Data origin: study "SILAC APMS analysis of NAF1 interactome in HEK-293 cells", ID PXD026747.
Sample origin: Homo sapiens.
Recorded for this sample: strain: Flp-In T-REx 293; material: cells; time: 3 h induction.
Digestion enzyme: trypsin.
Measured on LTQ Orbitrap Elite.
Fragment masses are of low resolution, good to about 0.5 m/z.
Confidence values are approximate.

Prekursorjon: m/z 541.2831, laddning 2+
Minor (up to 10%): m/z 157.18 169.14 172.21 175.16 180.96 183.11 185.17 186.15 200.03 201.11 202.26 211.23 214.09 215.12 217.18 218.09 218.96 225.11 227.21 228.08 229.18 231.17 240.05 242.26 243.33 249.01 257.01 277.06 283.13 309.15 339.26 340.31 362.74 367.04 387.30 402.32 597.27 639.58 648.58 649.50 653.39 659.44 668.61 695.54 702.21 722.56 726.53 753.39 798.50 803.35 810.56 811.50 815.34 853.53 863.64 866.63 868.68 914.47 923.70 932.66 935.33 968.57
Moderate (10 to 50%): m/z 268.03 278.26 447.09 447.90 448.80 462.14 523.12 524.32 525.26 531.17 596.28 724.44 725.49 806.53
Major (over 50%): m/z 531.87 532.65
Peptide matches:
- SALDVASEQR[Label:13C(6)] - 99%
Modified residues: a heavy SILAC label on R10 | Elemental formula: C37[13C]6H74N14O18 | Mass error: +0.9 ppm | Backbone bonds with an ion: 5 of 9 | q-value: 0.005 | Protein: Myotubularin-related protein 5 (SBF1, O95248) | Species: Homo sapiens | Residues whose order the peaks leave open: S1-A2, A6-E8, Q9-R10
Assignments:
- 309.15: y2+
- 387.30: b4+
- 462.14: y8++
- 531.87: precursor-H2O++
- 596.28: y5+
- 597.27: y5+ M+1
- 695.54: y6+
- 810.56: y7+
- 811.50: y7+ M+1